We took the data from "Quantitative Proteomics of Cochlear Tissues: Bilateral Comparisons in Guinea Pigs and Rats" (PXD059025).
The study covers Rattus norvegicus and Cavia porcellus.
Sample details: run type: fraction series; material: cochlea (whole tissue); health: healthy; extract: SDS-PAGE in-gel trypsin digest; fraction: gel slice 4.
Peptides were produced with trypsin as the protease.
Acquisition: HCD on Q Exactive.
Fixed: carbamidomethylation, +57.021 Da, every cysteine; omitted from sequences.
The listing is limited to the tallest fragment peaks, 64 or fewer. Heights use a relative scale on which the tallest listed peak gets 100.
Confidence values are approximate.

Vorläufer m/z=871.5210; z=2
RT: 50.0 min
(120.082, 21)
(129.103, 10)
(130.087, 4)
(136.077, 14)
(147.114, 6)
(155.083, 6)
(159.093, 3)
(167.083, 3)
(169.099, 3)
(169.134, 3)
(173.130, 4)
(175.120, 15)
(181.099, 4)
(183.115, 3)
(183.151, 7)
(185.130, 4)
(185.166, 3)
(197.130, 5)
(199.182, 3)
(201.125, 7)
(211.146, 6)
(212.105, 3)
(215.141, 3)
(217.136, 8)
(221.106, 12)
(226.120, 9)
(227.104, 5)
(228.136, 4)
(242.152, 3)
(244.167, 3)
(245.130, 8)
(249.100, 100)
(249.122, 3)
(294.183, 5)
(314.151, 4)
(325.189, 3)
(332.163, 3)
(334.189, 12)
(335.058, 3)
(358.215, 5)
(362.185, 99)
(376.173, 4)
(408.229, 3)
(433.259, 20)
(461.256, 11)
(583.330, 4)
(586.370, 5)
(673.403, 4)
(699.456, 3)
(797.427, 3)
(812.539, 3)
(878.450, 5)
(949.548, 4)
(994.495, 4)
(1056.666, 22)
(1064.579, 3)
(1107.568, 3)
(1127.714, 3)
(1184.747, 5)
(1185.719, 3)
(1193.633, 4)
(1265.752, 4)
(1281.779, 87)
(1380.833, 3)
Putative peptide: [Gln->pyro-Glu]-QHLVPGAPFLLQALVR
Probability: 99%
Alternatives: none in contention
Monoisotopic mass: 1741.0039 Da; Explained intensity: 74%; Precursor neutral mass: 1741.027 Da
Identified fragments: 175.120 y1 +R | 586.370 y5 | 699.456 y6 +L | 812.539 y7 +L | 1056.666 y9 +PF | 1127.714 y10 +A | 1281.779 y12 +PG | 1380.833 y13 +V | 249.100 b2 +[Gln->pyro-Glu]-QH | 362.185 b3 +L | 461.256 b4 +V | 221.106 a2 | 334.189 a3 | 433.259 a4 | 155.083 internal PG | 169.099 internal AP | 169.134 internal VP-CO | 185.130 internal AL | 197.130 internal VP | 217.136 internal PF-CO | 226.120 internal PGA | 242.152 internal LQ | 245.130 internal PF | 325.189 internal VPGA | 358.215 internal PFL | 583.330 internal PGAPFL | 120.082 imm F